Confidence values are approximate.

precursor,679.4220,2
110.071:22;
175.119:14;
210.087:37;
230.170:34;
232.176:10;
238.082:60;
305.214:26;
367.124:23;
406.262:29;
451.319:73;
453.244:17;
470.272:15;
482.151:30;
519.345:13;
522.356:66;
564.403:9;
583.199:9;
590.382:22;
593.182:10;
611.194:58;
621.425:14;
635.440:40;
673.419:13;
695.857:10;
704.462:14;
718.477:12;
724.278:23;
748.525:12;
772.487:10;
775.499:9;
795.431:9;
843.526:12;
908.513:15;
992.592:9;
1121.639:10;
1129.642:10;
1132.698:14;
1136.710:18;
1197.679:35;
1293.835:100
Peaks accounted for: cleaved tag 305.214 | b1 406.262 | y1 451.319 | b2 519.345 | y2 522.356 | b3 590.382 | y3 621.425 | b4-CH4SO 673.419 | y4-CH4SO 704.462 | b5-CH4SO 772.487 | y5-CH4SO 775.499 | b6-CH4SO 843.526
Peptide candidates: {"[+304.2071]-TLAM[+15.9949]VAK[+304.2071]": 0.99}
Formula: C48[13C]14H110N10[15N]4O16S | Theoretical neutral mass: 1356.8296 Da | Precursor mass error: -0.1 ppm | Explained intensity: 31% | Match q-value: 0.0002 | Protein: Inositol 1,4,5-trisphosphate-gated calcium channel ITPR3 (Itpr3, P70227) | Location: 1528-1534

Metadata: The specimen is from Mus musculus. Protease for the digest: trypsin. Instrument of acquisition: Orbitrap Fusion Lumos.